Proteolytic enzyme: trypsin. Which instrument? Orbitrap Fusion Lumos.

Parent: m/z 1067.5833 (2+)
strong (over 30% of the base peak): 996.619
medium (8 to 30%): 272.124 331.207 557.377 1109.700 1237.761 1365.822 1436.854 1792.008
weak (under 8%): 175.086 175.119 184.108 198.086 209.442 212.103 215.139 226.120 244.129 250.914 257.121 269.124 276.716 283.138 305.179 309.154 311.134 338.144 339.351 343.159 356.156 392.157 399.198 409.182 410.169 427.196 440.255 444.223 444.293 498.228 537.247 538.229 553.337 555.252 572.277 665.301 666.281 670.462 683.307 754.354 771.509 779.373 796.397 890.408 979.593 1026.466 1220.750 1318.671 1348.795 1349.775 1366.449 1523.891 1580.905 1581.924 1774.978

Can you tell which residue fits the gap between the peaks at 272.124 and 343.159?
Subtraction gives 71.035, which matches the residue mass of alanine (A) (71.037).

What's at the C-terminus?
Arginine, written R.

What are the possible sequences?
DGVAPNGSAQQLPQTIIIGVR
Confidence in the match: very strong

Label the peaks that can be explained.
y_1 (175.119); internal PN-CO (184.108); internal PN (212.103); internal TI (215.139); internal PQ (226.120); a_3 (244.129); internal PNG (269.124); b_3 (272.124); internal APN (283.138); y_3 (331.207); b_4 (343.159); internal PNGS (356.156); internal PNGSA (427.196); y_4 (444.293); internal PQTII (553.337); internal PNGSAQ (555.252); y_5 (557.377); y_6 (670.462); y_7 (771.509); y_9-NH3 (979.593); y_9 (996.619); y_10 (1109.700); y_11 (1237.761); y_12-NH3 (1348.795); y_12 (1365.822); y_13 (1436.854); y_14 (1523.891); y_15 (1580.905); y_17-NH3 (1774.978); y_17 (1792.008)

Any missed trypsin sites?
None present.

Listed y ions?
y1, y3, y4, y5, y6, y7, y9, y10, y11, y12, y13, y14, y15 and y17.

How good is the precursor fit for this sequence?
The expected m/z is 1067.5844, making the error -1.0 ppm.

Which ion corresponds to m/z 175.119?
mz=175.119; ion=y_1; description=the last residue (R), charge 1+